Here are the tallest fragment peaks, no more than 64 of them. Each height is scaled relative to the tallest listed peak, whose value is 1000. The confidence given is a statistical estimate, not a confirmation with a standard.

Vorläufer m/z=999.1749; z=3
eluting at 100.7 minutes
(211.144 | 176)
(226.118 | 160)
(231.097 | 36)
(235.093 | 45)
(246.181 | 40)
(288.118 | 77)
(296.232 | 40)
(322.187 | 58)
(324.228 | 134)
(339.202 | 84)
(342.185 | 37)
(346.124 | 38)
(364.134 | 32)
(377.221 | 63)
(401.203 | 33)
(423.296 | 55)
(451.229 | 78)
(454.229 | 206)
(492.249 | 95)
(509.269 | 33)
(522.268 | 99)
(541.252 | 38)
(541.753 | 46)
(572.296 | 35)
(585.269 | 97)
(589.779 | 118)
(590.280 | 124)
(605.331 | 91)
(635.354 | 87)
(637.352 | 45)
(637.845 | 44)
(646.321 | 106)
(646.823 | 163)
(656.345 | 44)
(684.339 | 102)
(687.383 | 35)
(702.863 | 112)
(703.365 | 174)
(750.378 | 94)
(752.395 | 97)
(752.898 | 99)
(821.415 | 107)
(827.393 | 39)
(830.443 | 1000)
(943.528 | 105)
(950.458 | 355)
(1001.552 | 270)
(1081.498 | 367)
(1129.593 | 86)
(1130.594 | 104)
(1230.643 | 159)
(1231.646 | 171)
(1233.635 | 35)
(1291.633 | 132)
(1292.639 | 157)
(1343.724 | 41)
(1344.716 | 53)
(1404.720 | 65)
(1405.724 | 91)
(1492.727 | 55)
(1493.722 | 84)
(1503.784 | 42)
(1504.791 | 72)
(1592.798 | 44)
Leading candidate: AIHEALDAEMPLIVC(mmts)ITEGIPQLDMVK [99%]
Precursor error: +3.0 ppm; Bond coverage: 21 of 26; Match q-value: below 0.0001; Source protein: Succinate--CoA ligase [ADP/GDP-forming] subunit alpha, mitochondrial (LOC103506896, A0A1S3CX11); Position in protein: 117-143; Species: Diaphorina citri; Order not fixed by the main ion series: A1-H3, E18-G19, P21-Q22, V26-K27
Peaks accounted for:
| m/z | ion |
|---|---|
| 211.14 | internal-PL |
| 226.12 | b4^2+ |
| 231.10 | internal-TE |
| 246.18 | y2 |
| 288.12 | internal-TEG |
| 322.19 | b3 |
| 324.23 | internal-PLI |
| 339.20 | internal-IPQ |
| 342.19 | internal-MPL |
| 346.12 | internal-C(mmts)IT-H2O |
| 364.13 | internal-C(mmts)IT |
| 377.22 | y3 |
| 401.20 | internal-ITEG |
| 423.30 | internal-PLIV |
| 451.23 | b4 |
| 454.23 | internal-PQLD |
| 492.25 | y4 |
| 522.27 | b5 |
| 541.25 | b10^2+ |
| 541.75 | b10^2+ M+1 |
| 572.30 | internal-PLIVC(mmts) |
| 585.27 | internal-PQLDM |
| 589.78 | b11^2+ |
| 590.28 | b11^2+ M+1 |
| 605.33 | y5 |
| 635.35 | b6 |
| 646.32 | b12^2+ |
| 646.82 | b12^2+ M+1 |
| 684.34 | internal-PQLDMV |
| 702.86 | b13^2+ |
| 703.37 | b13^2+ M+1 |
| 750.38 | b7 |
| 752.40 | b14^2+ |
| 752.90 | b14^2+ M+1 |
| 821.42 | b8 |
| 830.44 | y7 |
| 943.53 | y8 |
| 950.46 | b9 |
| 1081.50 | b10 |
| 1129.59 | y10 |
| 1130.59 | y10 M+1 |
| 1230.64 | y11 |
| 1231.65 | y11 M+1 |
| 1291.63 | b12 |
| 1292.64 | b12 M+1 |
| 1343.72 | y12 |
| 1344.72 | y12 M+1 |
| 1404.72 | b13 |
| 1405.72 | b13 M+1 |
| 1492.73 | y13 |
| 1493.72 | y13 M+1 |
| 1503.78 | b14 |
| 1504.79 | b14 M+1 |

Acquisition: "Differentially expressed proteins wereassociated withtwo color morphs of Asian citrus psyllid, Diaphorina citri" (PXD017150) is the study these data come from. Species of origin: Diaphorina citri. Protease for the digest: trypsin. Measurements were performed with Q Exactive as the instrument.